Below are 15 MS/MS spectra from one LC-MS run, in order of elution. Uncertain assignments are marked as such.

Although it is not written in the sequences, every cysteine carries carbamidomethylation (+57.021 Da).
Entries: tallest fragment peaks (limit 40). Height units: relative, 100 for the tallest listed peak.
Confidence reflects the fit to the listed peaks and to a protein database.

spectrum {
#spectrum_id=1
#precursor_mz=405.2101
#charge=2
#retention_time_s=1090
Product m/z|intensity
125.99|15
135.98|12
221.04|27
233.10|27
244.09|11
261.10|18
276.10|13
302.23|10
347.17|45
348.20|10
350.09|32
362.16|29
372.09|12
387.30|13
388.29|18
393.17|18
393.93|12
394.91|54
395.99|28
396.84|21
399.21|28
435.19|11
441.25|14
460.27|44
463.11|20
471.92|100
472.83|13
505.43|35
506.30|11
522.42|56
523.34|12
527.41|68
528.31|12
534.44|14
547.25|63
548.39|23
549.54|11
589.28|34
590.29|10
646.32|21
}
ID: YGEIATR, high
Assignments: y2 = 276.10; y3 = 347.17; y4 = 460.27; y5 = 589.28; y6 = 646.32; b2 = 221.04; b3 = 350.09; b4 = 463.11; a4 = 435.19; y5 isotope = 590.29

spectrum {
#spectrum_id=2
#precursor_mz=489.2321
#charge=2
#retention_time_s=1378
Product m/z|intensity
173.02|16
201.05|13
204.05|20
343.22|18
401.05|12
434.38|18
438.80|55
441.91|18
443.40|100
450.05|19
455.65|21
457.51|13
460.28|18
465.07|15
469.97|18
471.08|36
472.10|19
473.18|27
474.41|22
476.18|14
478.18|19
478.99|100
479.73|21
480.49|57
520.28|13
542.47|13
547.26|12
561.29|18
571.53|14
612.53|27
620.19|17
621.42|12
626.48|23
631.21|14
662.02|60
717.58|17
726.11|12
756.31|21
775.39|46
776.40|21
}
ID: unknown

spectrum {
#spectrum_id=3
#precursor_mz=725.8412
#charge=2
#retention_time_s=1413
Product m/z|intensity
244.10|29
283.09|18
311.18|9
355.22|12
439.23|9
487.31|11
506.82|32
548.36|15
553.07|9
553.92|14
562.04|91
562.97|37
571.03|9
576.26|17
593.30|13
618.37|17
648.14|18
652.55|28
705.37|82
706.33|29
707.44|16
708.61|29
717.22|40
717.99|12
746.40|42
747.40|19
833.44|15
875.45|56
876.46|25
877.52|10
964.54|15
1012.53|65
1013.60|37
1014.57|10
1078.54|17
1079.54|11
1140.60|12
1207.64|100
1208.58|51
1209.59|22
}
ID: no reliable match

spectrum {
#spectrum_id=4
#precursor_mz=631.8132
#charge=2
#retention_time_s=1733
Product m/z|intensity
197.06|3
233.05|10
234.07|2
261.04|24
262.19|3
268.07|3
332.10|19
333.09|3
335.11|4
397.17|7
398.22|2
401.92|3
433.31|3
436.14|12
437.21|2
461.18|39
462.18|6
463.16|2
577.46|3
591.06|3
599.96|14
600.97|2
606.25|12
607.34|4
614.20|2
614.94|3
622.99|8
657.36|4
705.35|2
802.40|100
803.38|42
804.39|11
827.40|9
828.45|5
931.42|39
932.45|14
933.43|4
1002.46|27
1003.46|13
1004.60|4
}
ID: M[Oxidation]LAEPVK[Acetyl]TCR, very high
Assignments: y2 = 335.11; y3 = 436.14; y4 = 606.25; y5 = 705.35; y6 = 802.40; y6 2+ = 401.92; y7 = 931.42; y8 = 1002.46; b2 = 261.04; b3 = 332.10; b4 = 461.18; b6 = 657.36; b7 = 827.40; a2 = 233.05; a4 = 433.31; p-H2O 2+ = 622.99; y3 isotope = 437.21; b4 isotope = 462.18; y4 isotope = 607.34; y6 isotope = 803.38; b7 isotope = 828.45; y7 isotope = 932.45; y8 isotope = 1003.46

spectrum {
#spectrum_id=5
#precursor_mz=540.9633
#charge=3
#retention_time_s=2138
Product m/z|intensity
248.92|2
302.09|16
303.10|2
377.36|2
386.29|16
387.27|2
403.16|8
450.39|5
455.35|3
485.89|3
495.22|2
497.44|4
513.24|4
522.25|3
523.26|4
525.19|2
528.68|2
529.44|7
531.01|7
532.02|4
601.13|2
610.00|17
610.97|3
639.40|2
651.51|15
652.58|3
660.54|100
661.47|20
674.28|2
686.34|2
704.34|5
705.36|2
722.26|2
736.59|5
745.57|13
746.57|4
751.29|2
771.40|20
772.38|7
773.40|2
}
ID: MK[Acetyl]TFTAKPETVK[Acetyl]R, high
Assignments: y6 = 771.40; y6 2+ = 386.29; y7 2+ = 450.39; y8 2+ = 485.89; y10 2+ = 610.00; y11 2+ = 660.54; y12 2+ = 745.57; b2 = 302.09; b3 = 403.16; b6 = 722.26; b6-H2O = 704.34; y11-H2O 2+ or b5 = 651.51; b6-H2O isotope = 705.36; y6 isotope = 772.38

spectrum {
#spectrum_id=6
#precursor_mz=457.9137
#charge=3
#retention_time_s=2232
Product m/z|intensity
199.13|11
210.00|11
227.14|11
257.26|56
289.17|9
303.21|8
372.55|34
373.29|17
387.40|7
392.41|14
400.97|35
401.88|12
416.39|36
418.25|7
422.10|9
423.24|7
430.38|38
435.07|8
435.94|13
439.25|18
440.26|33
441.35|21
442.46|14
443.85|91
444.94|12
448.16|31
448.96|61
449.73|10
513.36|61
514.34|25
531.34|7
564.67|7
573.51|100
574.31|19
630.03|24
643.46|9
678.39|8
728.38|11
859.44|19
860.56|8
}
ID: LLDKEEMPLQR, high
Assignments: y2 = 303.21; y3 = 416.39; y4 = 513.36; y4 2+ = 257.26; y6 2+ = 387.40; y9 2+ = 573.51; y10 2+ = 630.03; b2 = 227.14; b6 = 728.38; b7 = 859.44; b7 2+ = 430.38; a2 = 199.13; y4 isotope = 514.34; b7 isotope = 860.56

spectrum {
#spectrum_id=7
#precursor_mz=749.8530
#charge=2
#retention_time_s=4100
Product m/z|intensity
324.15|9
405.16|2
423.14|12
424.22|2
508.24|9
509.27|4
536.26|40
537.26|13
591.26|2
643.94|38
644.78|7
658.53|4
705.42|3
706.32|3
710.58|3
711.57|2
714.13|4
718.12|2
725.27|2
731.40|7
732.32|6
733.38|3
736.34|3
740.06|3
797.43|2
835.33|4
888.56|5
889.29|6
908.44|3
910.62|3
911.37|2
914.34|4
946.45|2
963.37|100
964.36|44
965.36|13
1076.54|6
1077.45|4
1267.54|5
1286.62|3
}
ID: unassigned

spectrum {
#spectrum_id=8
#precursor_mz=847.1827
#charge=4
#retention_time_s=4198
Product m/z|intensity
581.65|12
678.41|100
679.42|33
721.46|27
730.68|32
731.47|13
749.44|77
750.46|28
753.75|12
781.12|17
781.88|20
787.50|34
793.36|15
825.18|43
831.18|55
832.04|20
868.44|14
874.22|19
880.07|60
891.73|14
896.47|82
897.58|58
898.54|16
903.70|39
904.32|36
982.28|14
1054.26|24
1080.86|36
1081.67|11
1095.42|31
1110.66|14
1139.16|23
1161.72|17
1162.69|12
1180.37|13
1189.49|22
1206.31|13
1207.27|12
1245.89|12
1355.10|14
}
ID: LLGDDPKEEEKLESHLQNLSTLM[Oxidation]APTYK[Acetyl]K, high
Assignments: y5 = 678.41; y6 = 749.44; y7 = 896.47; y9 = 1110.66; y27 3+ = 1054.26; b8 = 868.44; b19 2+ = 1095.42; b19 3+ = 730.68; b21 2+ = 1189.49; b21 3+ = 793.36; b22 2+ = 1245.89; b22 3+ = 831.18; b23 3+ = 880.07; b24 2+ = 1355.10; b24 3+ = 903.70; b28 3+ = 1080.86; b7-H2O = 721.46; y5 isotope = 679.42; y6 isotope = 750.46; y7 isotope = 897.58

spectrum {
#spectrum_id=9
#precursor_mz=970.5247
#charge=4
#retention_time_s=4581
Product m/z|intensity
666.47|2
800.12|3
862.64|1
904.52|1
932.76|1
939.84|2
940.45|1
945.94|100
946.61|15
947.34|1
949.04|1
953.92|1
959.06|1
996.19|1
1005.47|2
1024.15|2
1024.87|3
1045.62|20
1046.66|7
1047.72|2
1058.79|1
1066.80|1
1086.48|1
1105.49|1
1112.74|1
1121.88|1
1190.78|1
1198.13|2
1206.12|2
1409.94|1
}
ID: SGREQGQDGTAGAPGLLWM[Oxidation]GLVLALALALALALALSDSR, low
Assignments: y9 = 945.94

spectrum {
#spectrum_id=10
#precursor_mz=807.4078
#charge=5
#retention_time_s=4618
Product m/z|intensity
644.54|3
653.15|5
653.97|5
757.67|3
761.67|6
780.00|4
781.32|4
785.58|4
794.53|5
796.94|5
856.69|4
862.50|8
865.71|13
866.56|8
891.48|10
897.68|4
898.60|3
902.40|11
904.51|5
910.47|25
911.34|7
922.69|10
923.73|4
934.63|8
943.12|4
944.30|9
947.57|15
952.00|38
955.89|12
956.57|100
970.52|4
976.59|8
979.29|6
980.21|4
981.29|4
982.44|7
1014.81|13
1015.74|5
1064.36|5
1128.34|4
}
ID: IVSEFGRDANDTGSTEVQVALLTAQINHLQGHFAEHK, high
Assignments: y16 2+ = 922.69; y18 2+ = 1014.81; y24 3+ = 891.48; y25 3+ = 910.47; b8 = 904.51; a9 = 947.57

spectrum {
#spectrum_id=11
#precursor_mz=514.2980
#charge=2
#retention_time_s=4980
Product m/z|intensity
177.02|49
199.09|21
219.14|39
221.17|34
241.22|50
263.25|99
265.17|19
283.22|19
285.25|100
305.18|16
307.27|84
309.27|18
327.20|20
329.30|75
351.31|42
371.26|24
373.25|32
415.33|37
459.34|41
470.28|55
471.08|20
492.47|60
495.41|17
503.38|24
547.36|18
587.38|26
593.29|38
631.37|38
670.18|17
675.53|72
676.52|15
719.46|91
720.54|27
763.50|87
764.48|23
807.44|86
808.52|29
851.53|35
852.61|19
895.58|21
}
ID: unknown

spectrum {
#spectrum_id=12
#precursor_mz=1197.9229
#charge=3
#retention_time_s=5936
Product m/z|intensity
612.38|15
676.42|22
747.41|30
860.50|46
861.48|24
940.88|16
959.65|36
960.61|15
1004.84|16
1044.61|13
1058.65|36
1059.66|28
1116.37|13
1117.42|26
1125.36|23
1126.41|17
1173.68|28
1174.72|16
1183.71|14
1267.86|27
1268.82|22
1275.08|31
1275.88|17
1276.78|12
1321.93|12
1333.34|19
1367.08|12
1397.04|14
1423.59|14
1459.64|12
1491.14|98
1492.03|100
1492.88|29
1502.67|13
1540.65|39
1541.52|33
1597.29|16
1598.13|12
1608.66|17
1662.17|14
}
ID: AAGAELVGMEDLADQIKKGEMNFDVVIASPDAMR, high
Assignments: y6 = 676.42; y7 = 747.41; y8 = 860.50; y9 = 959.65; y10 = 1058.65; y11 = 1173.68; y18 2+ = 1004.84; y20 2+ = 1125.36; y23 2+ = 1275.08; y25 2+ = 1397.04; y27 2+ = 1491.14; y28 2+ = 1540.65; y29 2+ = 1597.29; b7 = 612.38; b11 = 1044.61; b24 2+ = 1267.86; b26 2+ = 1367.08; b27 2+ = 1423.59; b29 2+ = 1502.67; b31 2+ = 1608.66; y20-H2O 2+ = 1116.37; y17 2+ or b19-H2O 2+ = 940.88; y8 isotope = 861.48; y9 isotope = 960.61; y10 isotope = 1059.66; y11 isotope = 1174.72

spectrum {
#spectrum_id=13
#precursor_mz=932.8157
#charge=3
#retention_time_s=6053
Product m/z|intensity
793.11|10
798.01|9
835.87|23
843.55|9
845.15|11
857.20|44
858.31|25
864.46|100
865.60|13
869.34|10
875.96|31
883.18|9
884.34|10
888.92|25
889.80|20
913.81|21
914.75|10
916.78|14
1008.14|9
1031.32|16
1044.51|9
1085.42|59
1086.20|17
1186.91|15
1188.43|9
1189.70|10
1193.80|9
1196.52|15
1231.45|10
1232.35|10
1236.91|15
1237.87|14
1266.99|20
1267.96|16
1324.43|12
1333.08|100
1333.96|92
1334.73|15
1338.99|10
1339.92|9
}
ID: no reliable match

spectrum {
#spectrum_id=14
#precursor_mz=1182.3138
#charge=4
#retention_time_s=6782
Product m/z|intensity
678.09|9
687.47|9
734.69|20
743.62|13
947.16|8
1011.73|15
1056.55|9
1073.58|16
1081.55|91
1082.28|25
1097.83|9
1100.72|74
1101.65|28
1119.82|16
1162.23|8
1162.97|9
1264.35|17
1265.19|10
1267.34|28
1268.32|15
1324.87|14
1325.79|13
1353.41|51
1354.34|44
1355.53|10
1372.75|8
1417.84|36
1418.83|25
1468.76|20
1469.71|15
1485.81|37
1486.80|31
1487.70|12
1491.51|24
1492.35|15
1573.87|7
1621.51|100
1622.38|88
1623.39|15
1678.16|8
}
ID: QATEDRLTSAK[Acetyl]ELPYFEGDFWPNVLEESIKELEQEEEER, high
Assignments: y18 2+ = 1100.72; y20 2+ = 1267.34; y21 2+ = 1324.87; y22 2+ = 1353.41; y23 2+ = 1417.84; y24 2+ = 1491.51; y26 2+ = 1621.51; y26 3+ = 1081.55; y27 2+ = 1678.16; b10 = 1073.58; b12 = 1372.75; b13 = 1485.81; b13 2+ = 743.62; b16 2+ = 947.16; b17 2+ = 1011.73; b19 2+ = 1097.83; b21 2+ = 1264.35; b10-NH3 = 1056.55; b13-NH3 = 1468.76; b13-NH3 isotope = 1469.71; b13 isotope = 1486.80

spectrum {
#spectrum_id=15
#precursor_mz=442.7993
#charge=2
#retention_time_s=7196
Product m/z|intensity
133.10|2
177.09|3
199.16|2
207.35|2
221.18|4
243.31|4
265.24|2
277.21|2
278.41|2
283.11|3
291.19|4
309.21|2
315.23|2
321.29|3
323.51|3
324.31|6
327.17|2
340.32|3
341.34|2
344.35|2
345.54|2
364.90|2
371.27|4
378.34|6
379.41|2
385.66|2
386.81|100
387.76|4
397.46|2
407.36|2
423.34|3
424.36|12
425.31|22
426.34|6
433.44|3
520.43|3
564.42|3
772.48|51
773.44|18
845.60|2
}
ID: no confident match

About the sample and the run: Proteolytic enzyme: trypsin. Note that the data were acquired on LTQ Orbitrap Elite with CID fragmentation. MS2 resolution: low (0.5 m/z tolerance).